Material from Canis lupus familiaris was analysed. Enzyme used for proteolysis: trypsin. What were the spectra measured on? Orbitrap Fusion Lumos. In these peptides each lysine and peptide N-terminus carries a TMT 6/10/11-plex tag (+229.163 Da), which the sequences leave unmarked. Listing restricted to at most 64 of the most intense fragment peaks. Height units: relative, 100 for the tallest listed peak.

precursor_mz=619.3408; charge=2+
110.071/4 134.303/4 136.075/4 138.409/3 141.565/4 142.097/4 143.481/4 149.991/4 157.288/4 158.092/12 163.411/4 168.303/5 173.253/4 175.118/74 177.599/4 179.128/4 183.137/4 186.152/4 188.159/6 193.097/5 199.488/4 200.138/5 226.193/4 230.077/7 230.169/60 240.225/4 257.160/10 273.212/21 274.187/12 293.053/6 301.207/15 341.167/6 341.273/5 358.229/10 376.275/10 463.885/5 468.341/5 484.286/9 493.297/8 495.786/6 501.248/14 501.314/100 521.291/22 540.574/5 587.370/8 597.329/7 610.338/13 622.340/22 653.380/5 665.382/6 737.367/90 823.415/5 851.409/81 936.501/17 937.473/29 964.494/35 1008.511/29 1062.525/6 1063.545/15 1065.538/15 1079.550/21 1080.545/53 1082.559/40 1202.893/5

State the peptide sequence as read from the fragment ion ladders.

Neutral mass 1236.667 Da (precursor m/z 619.3408, 2+).

Here is the y series, read from the C-terminus and starting from water plus a proton (19.018):
y1 175.118: +156.100 = R
y2 274.187: +99.069 = V
y4 501.314: +227.127 = a mass that would fit A + R, or L/I + N, or Q + V
y 937.473: +436.159 = unidentified residues
Beyond the last y ion, up to the whole peptide (MH+): 300.20 = A with the terminal +229.16

Series: b; read from: N-terminus; start: a proton (1.007):
b1 301.207: +300.200 = A with the terminal +229.16
b2 358.229: +57.022 = G
b3 521.291: +163.062 = Y
b4 622.340: +101.049 = T
b5 737.367: +115.027 = D
b6 851.409: +114.042 = N
b7 964.494: +113.085 = L/I
From the end of the b ladder to the whole peptide (MH+, less water): 255.17 = a mass that would fit R + V

This spectrum was matched to AGYTDNLVR, which has a computed mass of 1236.667 Da. The ladders do not distinguish L from I.

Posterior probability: 0.99
Assignments:
Imm-Y 136.075
y1-NH3 158.092
y1 175.118
DN internal 230.077
intact tag 230.169
y2-NH3 257.160
a1 273.212
y2 274.187
b1 301.207
b2 358.229
y4-NH3 484.286
a3 493.297
y4 501.314
b3 521.291
precursor-H2O++ 610.338
b4 622.340
b5 737.367
a6 823.415
b6 851.409
a7 936.501
y8 937.473
b7 964.494